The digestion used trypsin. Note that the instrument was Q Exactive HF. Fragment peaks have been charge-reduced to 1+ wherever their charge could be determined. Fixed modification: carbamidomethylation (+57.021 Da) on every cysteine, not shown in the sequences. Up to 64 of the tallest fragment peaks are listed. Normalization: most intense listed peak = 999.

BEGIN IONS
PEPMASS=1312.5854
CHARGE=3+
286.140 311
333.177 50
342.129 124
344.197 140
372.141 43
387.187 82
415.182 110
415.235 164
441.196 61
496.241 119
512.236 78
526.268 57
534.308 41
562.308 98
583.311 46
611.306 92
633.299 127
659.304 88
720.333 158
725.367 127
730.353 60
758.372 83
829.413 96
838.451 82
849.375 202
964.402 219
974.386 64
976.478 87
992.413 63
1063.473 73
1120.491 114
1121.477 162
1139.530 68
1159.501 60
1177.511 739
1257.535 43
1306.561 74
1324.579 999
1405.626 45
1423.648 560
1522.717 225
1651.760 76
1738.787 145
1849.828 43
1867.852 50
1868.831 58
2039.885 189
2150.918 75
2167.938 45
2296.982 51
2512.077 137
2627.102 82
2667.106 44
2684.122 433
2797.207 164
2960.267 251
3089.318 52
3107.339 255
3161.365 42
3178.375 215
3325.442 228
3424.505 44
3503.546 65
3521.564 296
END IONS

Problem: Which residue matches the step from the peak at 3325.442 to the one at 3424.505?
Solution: Gap of 99.063 observed, consistent with residue mass 99.068 for valine (V).

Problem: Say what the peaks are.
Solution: y3 +EGK (333.18), y4 +Y (496.24), y5 +H (633.30), y6 +S (720.33), y7 +E (849.38), y8 +D (964.40), y9 +V (1063.47), y10 +G (1120.49), y11 +G (1177.51), y12 +F (1324.58), y13 +V (1423.65), y14 +V (1522.72), y15 +E (1651.76), y16 +S (1738.79), y19 +GDE (2039.89), y20 +Q (2167.94), y21 +E (2296.98), y23 +TN (2512.08), y24 +D (2627.10), y25 +G (2684.12), y26 +L (2797.21), y27 +Y (2960.27), y28 +F (3107.34), y29 +A (3178.38), y30 +F (3325.44), y31 +V (3424.51), y32 +P (3521.56), b3 +AVD (286.14), b4 +E (415.18), b5 +P (512.24), b6 +V (611.31), b7 +F (758.37), b8 +A (829.41), b9 +F (976.48), y11-H2O (1159.50), y13-H2O (1405.63), y17-H2O (1849.83), y20-NH3 (2150.92), y25-NH3 (2667.11), y28-H2O (3089.32), y29-NH3 (3161.37), y32-H2O (3503.55), a4 (387.19), a6 (583.31), DEP internal (342.13), PVF internal (344.20), PVFA internal (415.24), VDEP internal (441.20), PVFAFY internal (725.37)

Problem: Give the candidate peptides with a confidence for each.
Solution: AVDEPVFAFYLGDTNEQGDESEVVFGGVDESHYEGK
Chance of being right: 99%

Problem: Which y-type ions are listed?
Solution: y3, y4, y5, y6, y7, y8, y9, y10, y11, y12, y13, y14, y15, y16, y19, y20, y21, y23, y24, y25, y26, y27, y28, y29, y30, y31 and y32.

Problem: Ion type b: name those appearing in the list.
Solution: b3, b4, b5, b6, b7, b8 and b9.

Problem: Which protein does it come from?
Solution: Peptidase A1 domain-containing protein (BJF96_g4159, A0A2J8CLK8), residues 215 to 250.